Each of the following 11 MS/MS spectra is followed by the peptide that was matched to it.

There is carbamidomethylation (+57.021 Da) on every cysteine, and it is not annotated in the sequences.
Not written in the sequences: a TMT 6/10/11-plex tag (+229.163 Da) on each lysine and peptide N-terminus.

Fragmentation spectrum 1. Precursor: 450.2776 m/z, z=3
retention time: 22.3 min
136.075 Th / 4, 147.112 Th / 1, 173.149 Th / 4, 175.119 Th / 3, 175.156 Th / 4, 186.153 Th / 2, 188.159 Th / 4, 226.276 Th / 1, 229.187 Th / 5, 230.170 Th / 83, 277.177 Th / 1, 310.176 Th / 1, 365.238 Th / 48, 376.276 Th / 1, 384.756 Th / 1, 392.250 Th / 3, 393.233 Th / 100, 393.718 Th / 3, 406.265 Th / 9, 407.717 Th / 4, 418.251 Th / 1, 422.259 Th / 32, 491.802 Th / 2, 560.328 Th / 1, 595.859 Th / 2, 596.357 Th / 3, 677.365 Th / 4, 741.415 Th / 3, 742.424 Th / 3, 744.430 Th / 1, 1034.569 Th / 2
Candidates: {"HVDKVHR": 0.90}
Explained intensity: 56%
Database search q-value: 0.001
Identified fragments:
175.119 → y1
230.170 → cleaved tag
384.756 → y4(2+)
393.233 → y3-H2O
491.802 → y6(2+)

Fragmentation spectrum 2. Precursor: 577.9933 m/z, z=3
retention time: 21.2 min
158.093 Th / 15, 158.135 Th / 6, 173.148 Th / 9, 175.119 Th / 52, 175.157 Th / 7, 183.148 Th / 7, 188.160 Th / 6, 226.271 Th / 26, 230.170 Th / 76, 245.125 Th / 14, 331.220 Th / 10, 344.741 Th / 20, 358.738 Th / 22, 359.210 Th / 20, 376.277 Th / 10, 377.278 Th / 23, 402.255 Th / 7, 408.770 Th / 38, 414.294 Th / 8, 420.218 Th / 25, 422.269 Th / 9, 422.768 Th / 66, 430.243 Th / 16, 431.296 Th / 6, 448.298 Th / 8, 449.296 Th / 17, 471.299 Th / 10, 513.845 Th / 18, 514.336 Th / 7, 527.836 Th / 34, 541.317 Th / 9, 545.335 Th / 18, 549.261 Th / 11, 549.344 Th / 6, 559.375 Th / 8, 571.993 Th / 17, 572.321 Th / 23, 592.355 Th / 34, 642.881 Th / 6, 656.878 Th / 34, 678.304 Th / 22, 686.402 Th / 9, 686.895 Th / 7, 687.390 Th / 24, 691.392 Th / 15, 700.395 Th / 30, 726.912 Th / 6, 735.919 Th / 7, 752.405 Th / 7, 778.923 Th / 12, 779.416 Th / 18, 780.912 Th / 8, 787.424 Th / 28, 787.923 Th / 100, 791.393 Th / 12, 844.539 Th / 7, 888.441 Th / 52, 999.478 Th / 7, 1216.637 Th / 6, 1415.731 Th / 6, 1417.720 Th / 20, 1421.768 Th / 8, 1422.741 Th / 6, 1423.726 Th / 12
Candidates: {"EKQPLEESASR": 0.99}
Explained intensity: 56%
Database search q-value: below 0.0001
Identified fragments:
158.093 → y1-NH3
175.119 → y1
230.170 → cleaved tag
245.125 → y2-NH3
331.220 → a1
358.738 → b2(2+)
359.210 → b1
420.218 → y4
422.768 → b3(2+)
471.299 → b4(2+)
527.836 → b5(2+)
549.261 → y5
571.993 → precursor-H2O(3+)
572.321 → precursor-NH3(3+)
592.355 → b6(2+)
656.878 → b7(2+)
678.304 → y6
687.390 → y10(2+)
691.392 → b8-H2O(2+)
700.395 → b8(2+)
726.912 → b9-H2O(2+)
735.919 → b9(2+)
779.416 → b10(2+)
791.393 → y7
844.539 → b3
888.441 → y8
999.478 → y9-NH3

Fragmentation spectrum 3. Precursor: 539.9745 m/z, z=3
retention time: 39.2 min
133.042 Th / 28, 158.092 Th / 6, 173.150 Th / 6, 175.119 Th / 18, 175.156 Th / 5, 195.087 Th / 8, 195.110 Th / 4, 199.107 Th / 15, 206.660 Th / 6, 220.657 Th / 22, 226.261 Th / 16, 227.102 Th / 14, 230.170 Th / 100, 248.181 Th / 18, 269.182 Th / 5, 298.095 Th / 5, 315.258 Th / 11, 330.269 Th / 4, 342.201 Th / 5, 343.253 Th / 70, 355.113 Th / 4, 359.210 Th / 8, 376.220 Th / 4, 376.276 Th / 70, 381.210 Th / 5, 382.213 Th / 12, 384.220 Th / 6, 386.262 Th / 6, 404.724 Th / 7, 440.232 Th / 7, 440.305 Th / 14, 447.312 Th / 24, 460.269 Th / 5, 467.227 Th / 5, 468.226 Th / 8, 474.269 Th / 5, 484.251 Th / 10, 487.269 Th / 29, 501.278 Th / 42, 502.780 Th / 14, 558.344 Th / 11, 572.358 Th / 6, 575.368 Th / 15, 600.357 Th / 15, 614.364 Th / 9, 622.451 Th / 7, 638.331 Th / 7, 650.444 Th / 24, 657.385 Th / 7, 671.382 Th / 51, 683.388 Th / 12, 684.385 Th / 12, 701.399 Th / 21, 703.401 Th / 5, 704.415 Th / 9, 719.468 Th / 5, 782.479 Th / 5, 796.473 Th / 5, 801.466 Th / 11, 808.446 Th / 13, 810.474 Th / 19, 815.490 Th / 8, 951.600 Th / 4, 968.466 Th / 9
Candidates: {"LPPLCHGLPTQR": 0.99}
Explained intensity: 51%
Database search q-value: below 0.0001
Identified fragments:
133.042 → imm(C(cam))
158.092 → y1-NH3
175.119 → y1
230.170 → cleaved tag
315.258 → a1
343.253 → b1
404.724 → y7(2+)
440.305 → b2
468.226 → internal PPLC
474.269 → b6(2+)
484.251 → y4-NH3
501.278 → y4
502.780 → b7(2+)
614.364 → y5
622.451 → a4
638.331 → y11(2+)
650.444 → b4
671.382 → y6
782.479 → a5
808.446 → y7
810.474 → b5
968.466 → y8

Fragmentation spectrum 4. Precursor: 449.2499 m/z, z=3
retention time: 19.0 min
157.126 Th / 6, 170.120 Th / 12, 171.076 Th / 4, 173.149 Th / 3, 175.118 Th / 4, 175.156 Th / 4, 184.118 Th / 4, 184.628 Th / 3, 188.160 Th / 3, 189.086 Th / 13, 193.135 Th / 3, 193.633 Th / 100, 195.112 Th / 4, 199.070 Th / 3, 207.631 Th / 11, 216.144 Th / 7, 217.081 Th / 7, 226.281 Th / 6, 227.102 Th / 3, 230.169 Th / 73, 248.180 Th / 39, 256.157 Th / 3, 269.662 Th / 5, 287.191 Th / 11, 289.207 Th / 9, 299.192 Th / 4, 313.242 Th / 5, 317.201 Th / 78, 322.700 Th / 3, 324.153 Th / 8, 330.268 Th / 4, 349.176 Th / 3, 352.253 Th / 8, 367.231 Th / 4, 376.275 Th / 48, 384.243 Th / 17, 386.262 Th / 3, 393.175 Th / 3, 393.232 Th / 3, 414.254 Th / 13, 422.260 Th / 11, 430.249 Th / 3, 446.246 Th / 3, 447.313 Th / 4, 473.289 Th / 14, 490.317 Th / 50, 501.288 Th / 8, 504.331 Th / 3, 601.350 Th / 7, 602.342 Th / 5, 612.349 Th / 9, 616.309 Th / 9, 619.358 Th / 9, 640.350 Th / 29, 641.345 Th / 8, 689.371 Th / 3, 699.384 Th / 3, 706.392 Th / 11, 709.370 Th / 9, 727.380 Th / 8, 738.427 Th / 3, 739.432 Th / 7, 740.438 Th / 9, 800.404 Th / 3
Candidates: {"SPPESENK": 0.99}
Explained intensity: 49%
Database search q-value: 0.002
Identified fragments:
230.169 → cleaved tag
289.207 → a1
317.201 → b1
324.153 → internal PPE
376.275 → y1
386.262 → a2
414.254 → b2
473.289 → y2-NH3
490.317 → y2
601.350 → y3-H2O
619.358 → y3
640.350 → b4
689.371 → y4-NH3
699.384 → a5
706.392 → y4
709.370 → b5-H2O
727.380 → b5

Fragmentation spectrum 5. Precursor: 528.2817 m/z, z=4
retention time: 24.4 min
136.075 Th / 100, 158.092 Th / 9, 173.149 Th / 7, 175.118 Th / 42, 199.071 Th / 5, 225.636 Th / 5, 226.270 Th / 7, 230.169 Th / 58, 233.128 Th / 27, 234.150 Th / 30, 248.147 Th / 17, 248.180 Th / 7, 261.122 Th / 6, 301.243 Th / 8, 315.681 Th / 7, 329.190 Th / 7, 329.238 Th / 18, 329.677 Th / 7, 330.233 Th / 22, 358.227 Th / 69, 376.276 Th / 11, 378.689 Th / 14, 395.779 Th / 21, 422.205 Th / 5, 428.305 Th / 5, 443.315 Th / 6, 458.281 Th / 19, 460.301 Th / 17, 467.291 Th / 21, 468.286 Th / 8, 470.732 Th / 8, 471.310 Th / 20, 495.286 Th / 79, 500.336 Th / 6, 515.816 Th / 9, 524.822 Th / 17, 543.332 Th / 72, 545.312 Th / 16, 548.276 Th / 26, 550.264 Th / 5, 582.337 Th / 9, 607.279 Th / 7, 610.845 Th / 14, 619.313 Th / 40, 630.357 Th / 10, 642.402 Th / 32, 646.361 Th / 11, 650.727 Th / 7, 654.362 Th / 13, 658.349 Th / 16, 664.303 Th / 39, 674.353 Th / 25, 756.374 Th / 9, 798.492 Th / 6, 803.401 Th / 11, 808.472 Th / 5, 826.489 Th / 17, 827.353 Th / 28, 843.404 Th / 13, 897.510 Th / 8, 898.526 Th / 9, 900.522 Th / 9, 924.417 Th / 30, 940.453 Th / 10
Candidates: {"VESEESGDEEGKK": 0.99}
Explained intensity: 23%
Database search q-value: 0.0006
Identified fragments:
230.169 → cleaved tag
301.243 → a1
329.238 → b1
376.276 → y1
395.779 → y3(2+)
458.281 → b2
460.301 → y4(2+)
515.816 → y5-H2O(2+)
524.822 → y5(2+)
545.312 → b3
582.337 → y6(2+)
610.845 → y7(2+)
646.361 → a4
654.362 → y8(2+)
674.353 → b4
803.401 → b5

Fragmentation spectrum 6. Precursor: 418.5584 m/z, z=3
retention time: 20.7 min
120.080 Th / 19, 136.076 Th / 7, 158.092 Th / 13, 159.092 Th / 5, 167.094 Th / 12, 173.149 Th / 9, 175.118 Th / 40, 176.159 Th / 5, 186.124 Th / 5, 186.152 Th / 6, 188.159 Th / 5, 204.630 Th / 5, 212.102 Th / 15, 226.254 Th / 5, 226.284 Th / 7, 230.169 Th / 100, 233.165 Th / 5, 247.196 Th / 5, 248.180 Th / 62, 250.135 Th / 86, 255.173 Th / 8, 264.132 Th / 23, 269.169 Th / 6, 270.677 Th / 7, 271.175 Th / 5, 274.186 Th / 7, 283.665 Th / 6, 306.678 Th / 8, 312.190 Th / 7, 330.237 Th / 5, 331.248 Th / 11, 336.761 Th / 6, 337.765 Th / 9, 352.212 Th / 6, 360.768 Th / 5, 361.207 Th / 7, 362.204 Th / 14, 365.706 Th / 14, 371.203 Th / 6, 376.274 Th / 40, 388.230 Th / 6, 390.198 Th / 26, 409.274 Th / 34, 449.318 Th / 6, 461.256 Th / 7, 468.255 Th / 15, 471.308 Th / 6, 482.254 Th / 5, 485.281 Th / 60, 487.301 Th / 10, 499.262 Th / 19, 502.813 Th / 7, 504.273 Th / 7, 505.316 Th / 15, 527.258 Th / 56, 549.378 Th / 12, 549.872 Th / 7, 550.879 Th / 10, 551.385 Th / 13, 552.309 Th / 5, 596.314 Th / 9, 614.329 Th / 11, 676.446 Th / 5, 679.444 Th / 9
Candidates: {"CHLEPNVR": 0.99}
Explained intensity: 41%
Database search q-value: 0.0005
Identified fragments:
158.092 → y1-NH3
175.118 → y1
230.169 → cleaved tag
264.132 → b2(2+)
274.186 → y2
362.204 → a1
371.203 → y3-NH3
388.230 → y3
390.198 → b1
468.255 → y4-NH3
485.281 → y4
499.262 → a2
527.258 → b2
596.314 → y5-H2O
614.329 → y5

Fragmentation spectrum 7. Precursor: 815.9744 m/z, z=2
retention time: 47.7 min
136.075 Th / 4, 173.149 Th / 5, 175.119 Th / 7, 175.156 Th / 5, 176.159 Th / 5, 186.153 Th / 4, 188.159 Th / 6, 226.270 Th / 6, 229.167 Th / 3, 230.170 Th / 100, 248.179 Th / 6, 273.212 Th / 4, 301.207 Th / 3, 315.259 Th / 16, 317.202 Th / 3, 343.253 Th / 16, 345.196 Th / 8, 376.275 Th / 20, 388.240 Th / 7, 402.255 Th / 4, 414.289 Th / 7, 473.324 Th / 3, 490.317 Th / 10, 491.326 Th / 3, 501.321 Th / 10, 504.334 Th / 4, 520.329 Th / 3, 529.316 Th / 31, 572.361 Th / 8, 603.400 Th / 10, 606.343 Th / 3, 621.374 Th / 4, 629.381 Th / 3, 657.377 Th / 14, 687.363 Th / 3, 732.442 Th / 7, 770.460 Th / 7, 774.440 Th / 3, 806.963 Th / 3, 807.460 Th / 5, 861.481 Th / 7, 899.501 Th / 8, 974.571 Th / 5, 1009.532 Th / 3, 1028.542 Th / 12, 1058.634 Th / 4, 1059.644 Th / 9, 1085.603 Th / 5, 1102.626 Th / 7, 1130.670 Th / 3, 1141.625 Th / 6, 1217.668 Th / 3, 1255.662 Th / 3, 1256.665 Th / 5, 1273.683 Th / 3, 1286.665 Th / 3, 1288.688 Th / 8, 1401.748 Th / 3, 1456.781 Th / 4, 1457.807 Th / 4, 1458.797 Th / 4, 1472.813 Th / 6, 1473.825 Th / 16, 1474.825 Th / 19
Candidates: {"IADQLEELNK": 0.99}
Explained intensity: 61%
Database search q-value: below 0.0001
Identified fragments:
230.170 → cleaved tag
315.259 → a1
343.253 → b1
376.275 → y1
414.289 → b2
490.317 → y2
501.321 → a3
529.316 → b3
603.400 → y3
629.381 → a4
657.377 → b4
732.442 → y4
770.460 → b5
806.963 → precursor-H2O(2+)
807.460 → precursor-NH3(2+)
861.481 → y5
899.501 → b6
974.571 → y6
1028.542 → b7
1085.603 → y7-NH3
1102.626 → y7
1141.625 → b8
1255.662 → b9
1288.688 → y9

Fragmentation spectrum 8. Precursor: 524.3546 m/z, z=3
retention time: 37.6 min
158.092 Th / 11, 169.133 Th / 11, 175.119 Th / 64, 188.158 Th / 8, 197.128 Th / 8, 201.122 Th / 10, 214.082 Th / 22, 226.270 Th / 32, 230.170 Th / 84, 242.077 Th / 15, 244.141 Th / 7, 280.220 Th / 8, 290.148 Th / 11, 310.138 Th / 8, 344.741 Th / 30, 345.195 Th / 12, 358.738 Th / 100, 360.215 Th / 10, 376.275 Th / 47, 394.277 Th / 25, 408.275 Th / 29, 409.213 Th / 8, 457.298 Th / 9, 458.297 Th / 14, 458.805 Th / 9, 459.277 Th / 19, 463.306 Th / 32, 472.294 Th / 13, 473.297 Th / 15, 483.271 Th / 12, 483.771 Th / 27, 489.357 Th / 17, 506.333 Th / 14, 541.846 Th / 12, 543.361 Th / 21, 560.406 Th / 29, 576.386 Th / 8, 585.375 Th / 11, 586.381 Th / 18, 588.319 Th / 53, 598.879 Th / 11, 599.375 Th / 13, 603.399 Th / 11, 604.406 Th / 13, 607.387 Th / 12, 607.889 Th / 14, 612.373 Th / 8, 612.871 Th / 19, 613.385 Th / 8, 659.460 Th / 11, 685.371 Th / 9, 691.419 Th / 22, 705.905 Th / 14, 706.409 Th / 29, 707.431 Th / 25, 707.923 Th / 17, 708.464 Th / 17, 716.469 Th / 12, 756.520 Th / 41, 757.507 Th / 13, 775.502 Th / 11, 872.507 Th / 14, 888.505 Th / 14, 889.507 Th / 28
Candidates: {"KEVPVAIK": 0.99}
Explained intensity: 33%
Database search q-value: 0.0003
Identified fragments:
230.170 → cleaved tag
358.738 → b2(2+)
376.275 → y1
408.275 → b3(2+)
489.357 → y2
506.333 → b5(2+)
541.846 → b6(2+)
543.361 → y3-NH3
560.406 → y3
659.460 → y4
716.469 → b2
756.520 → y5

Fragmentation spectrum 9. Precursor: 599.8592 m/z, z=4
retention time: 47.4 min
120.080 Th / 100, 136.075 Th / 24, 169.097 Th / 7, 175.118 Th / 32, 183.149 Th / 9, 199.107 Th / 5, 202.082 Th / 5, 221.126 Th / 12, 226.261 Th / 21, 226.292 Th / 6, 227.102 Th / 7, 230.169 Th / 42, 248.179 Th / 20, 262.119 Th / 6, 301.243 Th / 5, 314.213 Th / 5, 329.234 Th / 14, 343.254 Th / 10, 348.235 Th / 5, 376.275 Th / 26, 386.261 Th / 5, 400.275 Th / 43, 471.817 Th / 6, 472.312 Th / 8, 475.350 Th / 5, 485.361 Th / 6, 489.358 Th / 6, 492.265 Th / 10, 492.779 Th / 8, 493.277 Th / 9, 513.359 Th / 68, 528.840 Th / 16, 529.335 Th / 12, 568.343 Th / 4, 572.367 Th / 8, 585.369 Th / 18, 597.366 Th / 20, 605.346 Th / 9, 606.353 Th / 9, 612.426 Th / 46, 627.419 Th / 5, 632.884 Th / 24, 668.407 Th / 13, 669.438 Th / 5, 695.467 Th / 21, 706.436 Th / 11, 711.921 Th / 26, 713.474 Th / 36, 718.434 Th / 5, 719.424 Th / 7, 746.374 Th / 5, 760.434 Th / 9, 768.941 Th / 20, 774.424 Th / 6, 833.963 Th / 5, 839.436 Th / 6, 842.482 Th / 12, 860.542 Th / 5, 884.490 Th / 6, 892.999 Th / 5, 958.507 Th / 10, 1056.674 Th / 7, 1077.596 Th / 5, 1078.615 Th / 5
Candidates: {"VALVTFNSAAHNKPSLIR": 0.99}
Explained intensity: 66%
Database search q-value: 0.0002
Identified fragments:
120.080 → imm(F)
175.118 → y1
202.082 → internal NS
230.169 → cleaved tag
262.119 → internal FN
301.243 → a1
329.234 → b1
400.275 → b2
471.817 → y6(2+)
485.361 → a3
513.359 → b3
528.840 → y7(2+)
568.343 → y5-NH3
585.369 → y5
597.366 → y8(2+)
612.426 → b4
632.884 → y9(2+)
668.407 → y10(2+)
695.467 → b5-H2O
711.921 → y11(2+)
713.474 → b5
760.434 → y12-NH3(2+)
768.941 → y12(2+)
833.963 → y13-NH3(2+)
842.482 → y13(2+)
860.542 → b6
884.490 → y14-NH3(2+)
892.999 → y14(2+)
1056.674 → y7

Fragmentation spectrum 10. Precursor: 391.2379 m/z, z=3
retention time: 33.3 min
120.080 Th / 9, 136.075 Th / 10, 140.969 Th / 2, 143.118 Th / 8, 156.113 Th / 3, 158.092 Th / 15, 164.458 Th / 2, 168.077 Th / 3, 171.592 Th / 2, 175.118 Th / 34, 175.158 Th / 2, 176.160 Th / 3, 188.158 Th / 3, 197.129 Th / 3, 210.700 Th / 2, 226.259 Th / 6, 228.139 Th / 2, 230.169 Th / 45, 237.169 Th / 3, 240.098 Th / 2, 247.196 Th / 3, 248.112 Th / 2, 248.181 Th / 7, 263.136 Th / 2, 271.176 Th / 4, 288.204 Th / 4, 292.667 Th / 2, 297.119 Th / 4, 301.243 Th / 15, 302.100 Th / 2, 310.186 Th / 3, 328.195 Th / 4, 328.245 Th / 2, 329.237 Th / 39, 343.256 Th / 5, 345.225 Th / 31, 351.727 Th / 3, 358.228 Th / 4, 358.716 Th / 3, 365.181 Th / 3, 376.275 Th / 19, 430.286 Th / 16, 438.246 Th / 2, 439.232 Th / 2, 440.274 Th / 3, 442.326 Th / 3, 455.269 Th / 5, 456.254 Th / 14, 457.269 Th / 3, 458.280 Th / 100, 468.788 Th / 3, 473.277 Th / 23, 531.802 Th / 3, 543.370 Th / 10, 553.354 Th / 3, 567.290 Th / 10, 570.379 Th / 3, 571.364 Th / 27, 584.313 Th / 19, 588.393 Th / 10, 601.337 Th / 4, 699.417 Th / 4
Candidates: {"VELQQGLR": 0.99}
Explained intensity: 71%
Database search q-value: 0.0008
Identified fragments:
158.092 → y1-NH3
175.118 → y1
230.169 → cleaved tag
271.176 → y2-NH3
288.204 → y2
301.243 → a1
328.195 → y3-NH3
329.237 → b1
345.225 → y3
430.286 → a2
440.274 → b2-H2O
455.269 → y4-H2O
456.254 → y4-NH3
458.280 → b2
473.277 → y4
543.370 → a3
553.354 → b3-H2O
571.364 → b3
584.313 → y5-NH3
601.337 → y5
699.417 → b4

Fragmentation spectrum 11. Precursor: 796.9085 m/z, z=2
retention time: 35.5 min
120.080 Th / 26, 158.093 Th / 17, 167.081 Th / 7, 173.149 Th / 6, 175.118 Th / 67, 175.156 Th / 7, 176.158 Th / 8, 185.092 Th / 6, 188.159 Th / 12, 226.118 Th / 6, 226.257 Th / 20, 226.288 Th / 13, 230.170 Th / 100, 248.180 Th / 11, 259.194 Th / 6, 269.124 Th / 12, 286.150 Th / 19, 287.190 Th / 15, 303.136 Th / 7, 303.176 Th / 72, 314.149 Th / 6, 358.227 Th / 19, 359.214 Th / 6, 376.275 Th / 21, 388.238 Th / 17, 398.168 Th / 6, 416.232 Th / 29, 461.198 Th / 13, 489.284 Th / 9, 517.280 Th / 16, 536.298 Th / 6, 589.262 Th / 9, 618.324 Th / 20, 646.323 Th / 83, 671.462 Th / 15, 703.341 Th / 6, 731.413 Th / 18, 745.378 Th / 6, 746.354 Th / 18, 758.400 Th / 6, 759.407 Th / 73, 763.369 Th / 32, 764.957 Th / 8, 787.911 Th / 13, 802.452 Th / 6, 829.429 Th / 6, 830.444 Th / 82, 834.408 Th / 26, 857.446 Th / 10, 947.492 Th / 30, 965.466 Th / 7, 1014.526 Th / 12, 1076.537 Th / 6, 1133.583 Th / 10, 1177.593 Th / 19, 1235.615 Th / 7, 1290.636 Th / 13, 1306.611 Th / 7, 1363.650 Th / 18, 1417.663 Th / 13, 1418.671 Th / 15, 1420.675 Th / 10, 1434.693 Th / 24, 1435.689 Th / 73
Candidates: {"GETELAPSFEQR": 0.99}
Explained intensity: 65%
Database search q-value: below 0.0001
Identified fragments:
120.080 → imm(F)
158.093 → y1-NH3
167.081 → internal PS-H2O
175.118 → y1
185.092 → internal PS
230.170 → cleaved tag
259.194 → a1
286.150 → y2-NH3
287.190 → b1
303.176 → y2
388.238 → a2
416.232 → b2
461.198 → internal PSFE
489.284 → a3
517.280 → b3
589.262 → internal PSFEQ
618.324 → a4
646.323 → b4
731.413 → a5
759.407 → b5
763.369 → y6
802.452 → a6
830.444 → b6
834.408 → y7
947.492 → y8
1014.526 → b8
1076.537 → y9
1290.636 → b10
1306.611 → y11

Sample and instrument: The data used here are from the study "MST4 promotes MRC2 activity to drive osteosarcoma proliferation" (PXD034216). The sample under study is from Homo sapiens. Proteolysis was carried out with trypsin. Data were collected with HCD fragmentation on Orbitrap Fusion.